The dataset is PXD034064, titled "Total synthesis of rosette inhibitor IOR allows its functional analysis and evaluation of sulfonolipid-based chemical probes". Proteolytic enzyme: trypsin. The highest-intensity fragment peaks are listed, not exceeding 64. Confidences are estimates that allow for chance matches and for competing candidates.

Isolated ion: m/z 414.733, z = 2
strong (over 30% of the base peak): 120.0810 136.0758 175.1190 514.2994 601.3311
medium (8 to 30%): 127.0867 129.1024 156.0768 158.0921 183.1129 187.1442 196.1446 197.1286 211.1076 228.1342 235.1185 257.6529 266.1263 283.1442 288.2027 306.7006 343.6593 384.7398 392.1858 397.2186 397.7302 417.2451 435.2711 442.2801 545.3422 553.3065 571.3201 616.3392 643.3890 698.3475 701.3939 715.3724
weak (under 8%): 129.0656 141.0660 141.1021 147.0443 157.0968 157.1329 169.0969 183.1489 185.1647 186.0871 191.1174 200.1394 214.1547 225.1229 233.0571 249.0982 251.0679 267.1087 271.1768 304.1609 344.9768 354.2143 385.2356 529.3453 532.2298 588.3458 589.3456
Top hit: LNSPIER, 99%
PTMs: none | Calculated monoisotopic mass: 827.4501 Da | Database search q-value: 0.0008 | Protein: DNA-directed RNA polymerase subunit beta (PTSG_02289, F2U1S2) | Species: Salpingoeca rosetta
Fragment ions: 175.1190 y1 +R | 304.1609 y2 +E | 417.2451 y3 +I | 514.2994 y4 +P | 257.6529 y4^2 | 601.3311 y5 +S | 715.3724 y6 +N | 228.1342 b2 +LN | 158.0921 y1-NH3 | 698.3475 y6-NH3 | 211.1076 b2-NH3 | 200.1394 a2